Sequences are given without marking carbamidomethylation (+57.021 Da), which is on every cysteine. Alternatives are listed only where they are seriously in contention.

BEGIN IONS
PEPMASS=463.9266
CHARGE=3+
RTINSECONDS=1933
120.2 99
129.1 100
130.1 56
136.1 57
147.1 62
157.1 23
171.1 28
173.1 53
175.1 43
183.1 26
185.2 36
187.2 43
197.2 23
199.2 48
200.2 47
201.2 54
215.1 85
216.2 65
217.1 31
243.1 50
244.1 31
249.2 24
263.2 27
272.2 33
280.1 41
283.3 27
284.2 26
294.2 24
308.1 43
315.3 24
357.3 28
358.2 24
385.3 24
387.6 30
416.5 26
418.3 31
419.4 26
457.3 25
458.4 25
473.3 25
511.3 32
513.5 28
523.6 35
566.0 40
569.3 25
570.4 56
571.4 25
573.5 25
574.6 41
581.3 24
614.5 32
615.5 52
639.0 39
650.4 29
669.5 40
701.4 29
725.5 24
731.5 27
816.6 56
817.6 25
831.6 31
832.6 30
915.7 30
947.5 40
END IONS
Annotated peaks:
120.2: imm(F)
157.1: y1-H2O
175.1: y1
272.2: y2
385.3: y3
513.5: y4
566.0: y10²⁺
570.4: y5
571.4: y5 iso1
669.5: y6
816.6: y7
817.6: y7 iso1
915.7: y8
Candidates:
1. VCSQVFVGKIPR, 0.99
PTMs: only the fixed ones; Mass error: -1.3 ppm; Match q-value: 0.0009; Taxon: Exaiptasia diaphana; Residues the ladder does not order: V1-C2, S3-Q4

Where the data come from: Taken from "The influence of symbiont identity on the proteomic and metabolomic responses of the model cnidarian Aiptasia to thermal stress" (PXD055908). Organism of origin: Exaiptasia diaphana. Sample conditions: material: host tissue fraction (symbionts removed). The digest was prepared with trypsin. Instrument = Orbitrap Fusion Lumos; fragmentation = HCD. The fragment scans are low resolution (about ±0.5 m/z).